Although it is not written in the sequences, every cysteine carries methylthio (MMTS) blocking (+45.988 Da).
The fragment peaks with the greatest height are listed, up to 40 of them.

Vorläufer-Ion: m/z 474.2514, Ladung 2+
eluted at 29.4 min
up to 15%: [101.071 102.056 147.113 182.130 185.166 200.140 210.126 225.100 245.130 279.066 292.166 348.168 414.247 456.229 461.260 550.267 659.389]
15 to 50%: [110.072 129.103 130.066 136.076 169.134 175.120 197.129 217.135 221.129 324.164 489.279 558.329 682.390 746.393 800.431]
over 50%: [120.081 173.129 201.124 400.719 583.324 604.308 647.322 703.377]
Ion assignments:
| m/z | ion |
|---|---|
| 703.377 | y6 |
| 604.308 | y5 |
| 400.719 | y7²⁺ |
| 120.081 | imm F |
| 800.431 | y7 |
| 175.120 | y1 |
| 489.279 | y4 |
| 217.135 | a2 |
| 245.130 | b2 |
Best match: FPVDNSLR
Certainty: confident, 99%
Not ruled out: none in contention
Elemental formula: C42H66N12O13
Calculated monoisotopic mass: 946.4872 Da
Precursor error: +1.1 ppm
Intensity explained: 39%
Backbone bonds with an ion: 5 of 7
Precursor neutral mass: 946.488 Da

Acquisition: Organism of origin: Saccharomyces cerevisiae. Experimental condition: material: mitochondria; method: Orbitrap Exploris 480, DDA positive mode. The sample was digested using trypsin.